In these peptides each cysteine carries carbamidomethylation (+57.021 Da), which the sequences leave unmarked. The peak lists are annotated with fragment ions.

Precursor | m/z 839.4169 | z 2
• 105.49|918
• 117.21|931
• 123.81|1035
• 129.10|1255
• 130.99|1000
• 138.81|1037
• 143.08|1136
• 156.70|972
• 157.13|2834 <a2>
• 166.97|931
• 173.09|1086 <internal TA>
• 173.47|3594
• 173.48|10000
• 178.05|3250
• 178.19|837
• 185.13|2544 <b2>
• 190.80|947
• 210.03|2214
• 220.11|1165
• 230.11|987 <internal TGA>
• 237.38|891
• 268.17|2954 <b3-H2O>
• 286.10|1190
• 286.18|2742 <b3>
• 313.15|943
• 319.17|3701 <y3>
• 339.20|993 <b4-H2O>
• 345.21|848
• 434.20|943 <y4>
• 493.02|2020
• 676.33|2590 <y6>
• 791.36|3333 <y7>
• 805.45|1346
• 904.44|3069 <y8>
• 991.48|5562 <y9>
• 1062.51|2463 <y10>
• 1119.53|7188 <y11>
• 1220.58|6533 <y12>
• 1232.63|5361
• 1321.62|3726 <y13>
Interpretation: AITATTGASIDIEDSGR
Match probability: 99%
Mods: none; Share of listed intensity explained: 55%; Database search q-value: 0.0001; From protein: Polyribonucleotide nucleotidyltransferase (pnp, Q72ER6); Residues: 584-600; Taxon: Nitratidesulfovibrio vulgaris; Observed mass: 1676.819 Da; Residues the ladder does not order: A1-I2, I12-E13, S15-R17

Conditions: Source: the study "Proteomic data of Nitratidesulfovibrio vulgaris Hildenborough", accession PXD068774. Sample organism: Nitratidesulfovibrio vulgaris str. Hildenborough. Sample conditions: strain: Hildenborough DSM 644; material: whole cell pellet; treatment: no sulfamethoxazole; dose: 0 µM; medium: hydrogen, acetate, sulfate; time: day 31, late stationary phase; extract: tryptic digest of crude extract. Protease used: trypsin. MS instrument: Orbitrap Fusion | fragmentation: HCD.